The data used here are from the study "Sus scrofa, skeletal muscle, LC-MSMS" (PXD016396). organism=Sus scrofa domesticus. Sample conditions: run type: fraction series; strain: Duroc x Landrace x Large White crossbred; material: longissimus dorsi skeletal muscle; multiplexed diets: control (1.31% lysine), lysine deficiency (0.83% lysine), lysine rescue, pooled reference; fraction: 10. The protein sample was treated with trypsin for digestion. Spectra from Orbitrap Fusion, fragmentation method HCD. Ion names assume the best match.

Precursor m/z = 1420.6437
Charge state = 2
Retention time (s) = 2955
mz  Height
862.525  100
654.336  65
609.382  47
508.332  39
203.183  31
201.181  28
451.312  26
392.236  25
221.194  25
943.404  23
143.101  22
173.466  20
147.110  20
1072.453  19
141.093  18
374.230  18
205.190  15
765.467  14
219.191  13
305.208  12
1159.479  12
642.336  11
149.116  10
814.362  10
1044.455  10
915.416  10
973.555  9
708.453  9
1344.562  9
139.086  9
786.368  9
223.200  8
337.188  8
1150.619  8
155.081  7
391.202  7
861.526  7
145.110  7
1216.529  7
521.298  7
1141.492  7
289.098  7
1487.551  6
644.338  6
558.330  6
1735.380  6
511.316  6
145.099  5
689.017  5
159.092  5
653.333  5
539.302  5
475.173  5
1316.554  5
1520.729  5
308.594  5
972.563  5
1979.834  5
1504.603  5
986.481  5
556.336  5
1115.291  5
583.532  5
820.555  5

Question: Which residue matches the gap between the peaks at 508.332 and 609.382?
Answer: The spacing of 101.050 matches threonine (T), whose residue mass is 101.048.

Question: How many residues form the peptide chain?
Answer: It contains 19 residues.

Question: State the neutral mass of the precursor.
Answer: 2839.273 Da, calculated as (m/z − 1.00728) × 2.

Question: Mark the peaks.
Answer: 451.312 (y(1)); 508.332 (y(2)); 609.382 (y(3)); 708.453 (y(4)); 765.467 (y(5)); 862.525 (y(6)); 1150.619 (y(8)); 392.236 (b(1)); 539.302 (b(2)); 654.336 (b(3)); 814.362 (b(4)); 943.404 (b(5)); 1072.453 (b(6)); 1159.479 (b(7)); 1216.529 (b(8)); 1344.562 (b(9)); 1504.603 (b(10)); 972.563 (y(7)-18); 973.555 (y(7)-17); 521.298 (b(2)-18); 1141.492 (b(7)-18); 1487.551 (b(10)-17); 511.316 (a(2)); 786.368 (a(4)); 915.416 (a(5)); 1044.455 (a(6)); 155.081 (int(PG)); 475.173 (int(QC(+57.02)W)); 159.092 (imm(W)); 305.208 (intact tag)

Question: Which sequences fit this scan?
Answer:
1. (+304.21)-SFDC(+57.02)EESGQC(+57.02)WC(+57.02)QPGVTGK(+304.21) | 0.99